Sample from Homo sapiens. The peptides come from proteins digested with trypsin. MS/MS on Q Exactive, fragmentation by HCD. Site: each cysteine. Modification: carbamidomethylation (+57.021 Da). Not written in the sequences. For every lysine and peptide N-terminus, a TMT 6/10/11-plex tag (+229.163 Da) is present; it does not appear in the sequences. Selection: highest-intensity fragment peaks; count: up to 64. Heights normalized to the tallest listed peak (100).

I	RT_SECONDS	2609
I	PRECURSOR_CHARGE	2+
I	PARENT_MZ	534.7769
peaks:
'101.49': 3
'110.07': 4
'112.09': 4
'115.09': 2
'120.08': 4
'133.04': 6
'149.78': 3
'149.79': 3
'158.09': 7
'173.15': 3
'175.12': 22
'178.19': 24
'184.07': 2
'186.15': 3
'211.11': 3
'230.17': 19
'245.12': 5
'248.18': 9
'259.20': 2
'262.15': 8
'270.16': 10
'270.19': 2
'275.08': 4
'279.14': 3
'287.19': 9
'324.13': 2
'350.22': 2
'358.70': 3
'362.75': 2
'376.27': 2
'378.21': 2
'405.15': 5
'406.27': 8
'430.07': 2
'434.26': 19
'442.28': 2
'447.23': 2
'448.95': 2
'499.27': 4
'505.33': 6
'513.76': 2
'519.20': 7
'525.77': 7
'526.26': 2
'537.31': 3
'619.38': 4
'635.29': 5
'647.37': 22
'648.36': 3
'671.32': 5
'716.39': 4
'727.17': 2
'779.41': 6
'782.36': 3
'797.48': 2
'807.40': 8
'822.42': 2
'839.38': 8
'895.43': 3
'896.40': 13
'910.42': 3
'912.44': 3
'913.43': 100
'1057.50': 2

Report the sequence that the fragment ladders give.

In neutral form, the 2+ precursor at m/z 534.7769 has a mass of 1067.539 Da.

The y ions, taken from the C-terminus, build up from water plus a proton (19.018):
y1 175.12: +156.10 = R
y2 262.15: +87.03 = S
y 635.29: +373.14 = a gap, left open
y 782.36: +147.07 = F
From the last y ion up to MH+: 286.19 = G with the terminal +229.16

We read the b series from the N-terminus, starting from a proton (1.007):
b1 287.19: +286.18 = G with the terminal +229.16
b2 434.26: +147.07 = F
b4 647.37: +213.11 = a gap that fits G + R, or N + V (order open)
b5 807.40: +160.03 = C(+57.02)
From the last b ion to the whole peptide (MH+, less water): 243.14 = a gap that fits R + S (order open)

Together the steps give GF(213.11 Da)CSR, with each open stretch written as its mass.

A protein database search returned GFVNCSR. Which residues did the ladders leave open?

- VN: calculated 213.111, observed 213.11
Peptide mass: 1067.539 Da (calculated).

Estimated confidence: 0.95
Explained peaks:
112.09	imm. R-NH3
120.08	imm. F
133.04	imm. C(cam)
158.09	y1-NH3
175.12	y1
230.17	cleaved tag
245.12	y2-NH3
259.20	a1
262.15	y2
287.19	b1
405.15	y3-NH3
406.27	a2
434.26	b2
505.33	a3
519.20	y4-NH3
525.77	prec-H2O(2+)
526.26	prec-NH3(2+)
619.38	a4
635.29	y5
647.37	b4
779.41	a5
782.36	y6
807.40	b5